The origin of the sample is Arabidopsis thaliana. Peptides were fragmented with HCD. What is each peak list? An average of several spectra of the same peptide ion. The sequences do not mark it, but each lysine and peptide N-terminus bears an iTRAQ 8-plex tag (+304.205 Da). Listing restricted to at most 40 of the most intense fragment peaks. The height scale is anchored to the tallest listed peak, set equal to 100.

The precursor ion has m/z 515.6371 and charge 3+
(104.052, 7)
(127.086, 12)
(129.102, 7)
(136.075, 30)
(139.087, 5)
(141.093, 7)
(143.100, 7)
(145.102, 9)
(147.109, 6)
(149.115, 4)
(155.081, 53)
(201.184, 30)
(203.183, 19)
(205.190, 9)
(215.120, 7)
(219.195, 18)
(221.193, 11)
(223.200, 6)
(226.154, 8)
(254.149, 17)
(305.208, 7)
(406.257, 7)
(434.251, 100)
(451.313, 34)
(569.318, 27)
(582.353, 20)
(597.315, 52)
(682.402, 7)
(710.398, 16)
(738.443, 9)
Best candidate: EYIPGVMK
Conf.: 0.99
Other candidates: nothing close
PTMs: only the fixed ones; Elemental formula: C57[13C]14H117N15[15N]2O18S; Calculated monoisotopic mass: 1543.8894 Da; From protein: Elongation factor G, chloroplastic (CPEFG, Q9SI75); Location: 623-630; Protein's organism: Arabidopsis thaliana; Order taken from the database: G5-V6
Annotated peaks:
mz,ion
104.052,Imm-M
127.086,internal-PG-CO
136.075,Imm-Y
155.081,internal-PG
254.149,internal-PGV
305.208,cleaved tag
406.257,a1
434.251,b1
451.313,y1
569.318,a2
582.353,y2
597.315,b2
682.402,a3
710.398,b3
738.443,y4